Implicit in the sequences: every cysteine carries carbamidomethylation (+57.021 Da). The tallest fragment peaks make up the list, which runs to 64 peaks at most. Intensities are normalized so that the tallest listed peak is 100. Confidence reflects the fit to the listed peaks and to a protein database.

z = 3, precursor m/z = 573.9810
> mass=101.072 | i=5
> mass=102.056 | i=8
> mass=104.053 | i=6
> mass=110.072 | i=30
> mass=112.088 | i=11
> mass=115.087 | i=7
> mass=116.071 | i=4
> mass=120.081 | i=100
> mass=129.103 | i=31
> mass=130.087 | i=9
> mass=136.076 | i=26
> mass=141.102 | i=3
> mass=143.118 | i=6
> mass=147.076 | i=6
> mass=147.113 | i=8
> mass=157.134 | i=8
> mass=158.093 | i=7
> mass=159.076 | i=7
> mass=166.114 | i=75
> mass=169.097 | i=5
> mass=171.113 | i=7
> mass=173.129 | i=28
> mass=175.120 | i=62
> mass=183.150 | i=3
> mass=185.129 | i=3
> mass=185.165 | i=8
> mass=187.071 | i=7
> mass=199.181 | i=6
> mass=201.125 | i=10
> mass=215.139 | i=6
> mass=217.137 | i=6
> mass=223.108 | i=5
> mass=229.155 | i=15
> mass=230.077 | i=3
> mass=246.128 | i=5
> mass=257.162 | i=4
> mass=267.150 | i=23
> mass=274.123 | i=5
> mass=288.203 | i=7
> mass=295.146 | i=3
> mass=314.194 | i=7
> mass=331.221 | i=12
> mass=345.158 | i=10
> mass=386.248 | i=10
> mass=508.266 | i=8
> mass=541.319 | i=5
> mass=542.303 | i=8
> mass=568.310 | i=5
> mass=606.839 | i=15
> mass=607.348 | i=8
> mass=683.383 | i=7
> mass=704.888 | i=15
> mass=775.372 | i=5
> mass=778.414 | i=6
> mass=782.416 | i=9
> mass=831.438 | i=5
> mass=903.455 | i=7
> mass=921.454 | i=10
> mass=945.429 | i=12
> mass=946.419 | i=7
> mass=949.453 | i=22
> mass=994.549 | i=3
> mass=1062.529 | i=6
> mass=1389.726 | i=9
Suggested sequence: FFGRPTGGELVLDRR (0.90)
Mass error: -0.3 ppm
Cleavages seen: 6 of 14
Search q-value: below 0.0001
Protein: DUF3824 domain-containing protein (NCU08957, Q7S799)
Protein positions: 62-76
Taxon: Neurospora crassa
Observed mass: 1718.921 Da
Order not fixed by the main ion series: G3-R4, P5-E9, V11-D13
Interpreted peaks: {"Imm-E": 102.06, "Imm-R-NH3": 112.09, "Imm-F": 120.08, "y1-NH3+": 158.09, "int(TG)": 159.08, "y2++": 166.11, "y1+": 175.12, "int(GE)": 187.07, "b4-NH3++": 246.13, "a2+": 267.15, "b2+": 295.15, "y2-NH3+": 314.19, "y2+": 331.22, "y6++": 386.25, "b4+": 508.27, "y4-H2O+": 541.32, "y4-NH3+": 542.30, "p-NH3+++": 568.31, "y11++": 606.84, "y13-NH3++": 704.89, "y14-NH3++": 778.41, "a9+": 921.45, "b9+": 949.45, "b10+": 1062.53, "b13+": 1389.73}

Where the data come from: In terms of species, the sample is from Neurospora crassa. Conditions of this sample: strain: FGSC 2489; genotype: wild type; medium: Vogel's salts, pre-grown on 2% sucrose; treatment: cellobiose; dose: 0.5%; time: 2 minute. Peptides were generated by digestion with trypsin. The mass spectrometer used for acquisition was Q Exactive.